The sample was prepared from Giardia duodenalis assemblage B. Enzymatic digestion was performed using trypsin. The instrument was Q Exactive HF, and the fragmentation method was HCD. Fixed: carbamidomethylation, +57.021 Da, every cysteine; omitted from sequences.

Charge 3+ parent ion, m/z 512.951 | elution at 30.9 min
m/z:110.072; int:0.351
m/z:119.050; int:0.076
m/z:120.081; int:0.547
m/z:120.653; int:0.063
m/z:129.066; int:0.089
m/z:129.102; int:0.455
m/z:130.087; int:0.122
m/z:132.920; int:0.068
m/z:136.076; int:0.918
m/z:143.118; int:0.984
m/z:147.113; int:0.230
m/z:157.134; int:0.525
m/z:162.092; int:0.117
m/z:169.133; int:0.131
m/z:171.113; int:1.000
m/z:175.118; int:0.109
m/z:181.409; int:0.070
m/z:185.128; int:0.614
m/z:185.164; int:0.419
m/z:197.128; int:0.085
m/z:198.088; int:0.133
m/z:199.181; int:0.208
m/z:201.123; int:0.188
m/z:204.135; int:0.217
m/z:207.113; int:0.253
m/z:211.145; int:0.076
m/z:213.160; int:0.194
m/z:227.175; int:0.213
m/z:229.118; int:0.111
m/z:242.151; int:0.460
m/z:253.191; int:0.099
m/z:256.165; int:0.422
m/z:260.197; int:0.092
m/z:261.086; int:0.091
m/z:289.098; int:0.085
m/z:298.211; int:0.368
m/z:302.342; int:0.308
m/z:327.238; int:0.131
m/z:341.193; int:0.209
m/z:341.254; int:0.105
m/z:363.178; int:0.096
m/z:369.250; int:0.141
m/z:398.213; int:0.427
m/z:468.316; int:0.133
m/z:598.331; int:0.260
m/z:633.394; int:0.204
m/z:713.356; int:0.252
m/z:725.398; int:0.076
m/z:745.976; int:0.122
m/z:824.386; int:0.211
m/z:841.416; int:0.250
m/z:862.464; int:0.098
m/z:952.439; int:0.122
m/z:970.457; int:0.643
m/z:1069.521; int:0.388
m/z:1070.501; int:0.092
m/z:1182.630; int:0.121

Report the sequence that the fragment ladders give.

The precursor is at m/z 512.951, its charge is 3+, and its neutral mass is 1535.831 Da.

y series, read from the C-terminus, beginning at water plus a proton (19.018):
y1 147.113: +128.095 = K
y2 204.135: +57.022 = G
y3 341.193: +137.058 = H
y4 398.213: +57.020 = G
y6 598.331: +200.118 = a gap that may be L/I + S, or T + V (this step gives no order)
y7 713.356: +115.025 = D
y8 841.416: +128.060 = Q
y9 970.457: +129.041 = E
y10 1069.521: +99.064 = V
From the final y ion to the full peptide (MH+): 467.32 = a gap, not read here

b ladder as read from the N-terminus, with a proton (1.007) as the base:
b2 171.113: +170.106 = a gap that may be A + V, or G + L/I (this step gives no order)
b3 242.151: +71.038 = A
b5 468.316: +226.165 = maybe L/I + L/I

Sequence with mass gaps: [170.106]A[226.165]VEQD[200.118]GHGK.

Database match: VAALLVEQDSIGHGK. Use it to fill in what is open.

170.106 Da is VA, whose residues add up to 170.106.
226.165 Da is LL, whose residues add up to 226.168.
200.118 Da is SI, whose residues add up to 200.116.
The peptide's calculated mass is 1535.831 Da.

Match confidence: very strong, 99%
Ion assignments: 147.113: y1; 204.135: y2; 341.193: y3; 398.213: y4; 598.331: y6; 713.356: y7; 841.416: y8; 970.457: y9; 1069.521: y10; 171.113: b2; 242.151: b3; 468.316: b5; 129.102: y1-H2O; 130.087: y1-NH3; 824.386: y8-NH3; 952.439: y9-H2O; 143.118: a2; 157.134: int(AL-CO); 185.128: int(AL); 185.164: int(LV-CO); 199.181: int(LL-CO); 201.123: int(SI); 213.160: int(LV); 227.175: int(LL); 229.118: int(VE); 256.165: int(AAL); 298.211: int(ALL); 369.250: int(AALL); 110.072: imm H